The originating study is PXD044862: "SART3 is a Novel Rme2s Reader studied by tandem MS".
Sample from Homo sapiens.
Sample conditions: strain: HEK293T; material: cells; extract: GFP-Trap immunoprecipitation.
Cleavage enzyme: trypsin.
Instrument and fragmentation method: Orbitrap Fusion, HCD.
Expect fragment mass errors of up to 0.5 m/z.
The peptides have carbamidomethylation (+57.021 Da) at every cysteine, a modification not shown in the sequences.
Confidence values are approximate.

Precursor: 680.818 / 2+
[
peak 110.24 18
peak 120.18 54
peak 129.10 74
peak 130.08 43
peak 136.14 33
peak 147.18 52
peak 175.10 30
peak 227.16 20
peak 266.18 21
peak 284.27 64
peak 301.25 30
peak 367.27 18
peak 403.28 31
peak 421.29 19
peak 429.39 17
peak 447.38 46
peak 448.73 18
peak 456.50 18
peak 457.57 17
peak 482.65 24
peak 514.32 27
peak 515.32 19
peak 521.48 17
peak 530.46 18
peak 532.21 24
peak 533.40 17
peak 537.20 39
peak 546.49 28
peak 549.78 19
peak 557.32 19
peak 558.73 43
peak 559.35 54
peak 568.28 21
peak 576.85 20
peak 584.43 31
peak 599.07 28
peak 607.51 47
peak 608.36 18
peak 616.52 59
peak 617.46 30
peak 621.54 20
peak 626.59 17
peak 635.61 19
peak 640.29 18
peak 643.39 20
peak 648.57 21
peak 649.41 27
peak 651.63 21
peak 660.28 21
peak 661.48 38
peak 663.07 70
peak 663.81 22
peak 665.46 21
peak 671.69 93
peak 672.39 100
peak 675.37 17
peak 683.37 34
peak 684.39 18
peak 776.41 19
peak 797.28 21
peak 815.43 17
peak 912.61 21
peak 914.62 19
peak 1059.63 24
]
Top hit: ERDLDFDWHK
Estimated confidence: 0.80
Competing matches: EDRLDFDWHK (prob. 0.10)
The peaks leave doubt about the order of one residue pair.
Observed mass: 1359.621 Da
Explained peaks under the best match: [(671.69, "p-H2O++"), (129.10, "y_1-H2O"), (284.27, "y_2"), (616.52, "y_9++"), (120.18, "Imm-F"), (147.18, "y_1"), (514.32, "b_4"), (1059.63, "b_8-H2O"), (568.28, "y_4-NH3"), (266.18, "y_2-H2O"), (776.41, "b_6"), (110.24, "Imm-H")]